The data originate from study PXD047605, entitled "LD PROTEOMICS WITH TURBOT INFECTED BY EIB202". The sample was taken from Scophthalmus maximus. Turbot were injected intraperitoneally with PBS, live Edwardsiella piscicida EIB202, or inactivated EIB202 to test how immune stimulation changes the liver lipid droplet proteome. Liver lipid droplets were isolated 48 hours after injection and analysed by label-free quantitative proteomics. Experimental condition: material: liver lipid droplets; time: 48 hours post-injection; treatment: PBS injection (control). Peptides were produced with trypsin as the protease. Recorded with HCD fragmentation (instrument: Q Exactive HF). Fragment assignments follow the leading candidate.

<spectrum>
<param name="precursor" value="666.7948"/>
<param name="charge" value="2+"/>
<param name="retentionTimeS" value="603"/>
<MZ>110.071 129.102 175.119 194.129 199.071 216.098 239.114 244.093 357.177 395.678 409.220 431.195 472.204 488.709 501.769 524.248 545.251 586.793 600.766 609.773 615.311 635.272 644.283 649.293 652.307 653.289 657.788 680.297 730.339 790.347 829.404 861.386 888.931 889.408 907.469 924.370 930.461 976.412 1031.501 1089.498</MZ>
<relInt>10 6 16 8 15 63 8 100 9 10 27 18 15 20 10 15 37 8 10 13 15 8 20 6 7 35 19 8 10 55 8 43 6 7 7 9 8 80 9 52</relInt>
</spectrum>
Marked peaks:
| m/z | ion |
|---|---|
| 175.119 | y1 +R |
| 409.220 | y3 +SF |
| 524.248 | y4 +D |
| 653.289 | y5 +E |
| 790.347 | y6 +H |
| 395.678 | y6^2 |
| 861.386 | y7 +A |
| 431.195 | y7^2 |
| 976.412 | y8 +D |
| 488.709 | y8^2 |
| 1089.498 | y9 +I |
| 545.251 | y9^2 |
| 609.773 | y10^2 +E |
| 244.093 | b2 +[+57.0215]-GE |
| 357.177 | b3 +I |
| 472.204 | b4 +D |
| 680.297 | b6 +AH |
| 924.370 | b8 +ED |
| 600.766 | y10-H2O^2 |
| 216.098 | a2 |
| 652.307 | a6 |
| 657.788 | prec-H2O^2 |
| 110.071 | imm H |
Rank 1: [+57.0215]-GEIDAHEDSFR
Match confidence: very likely, 85%
Other candidates: -
Modifications: carbamidomethylation on the N-terminus | Calculated mass: 1331.5742 Da | Explained intensity: 81% | Measured neutral mass: 1331.575 Da | Order not shown by the fragments: S9-F10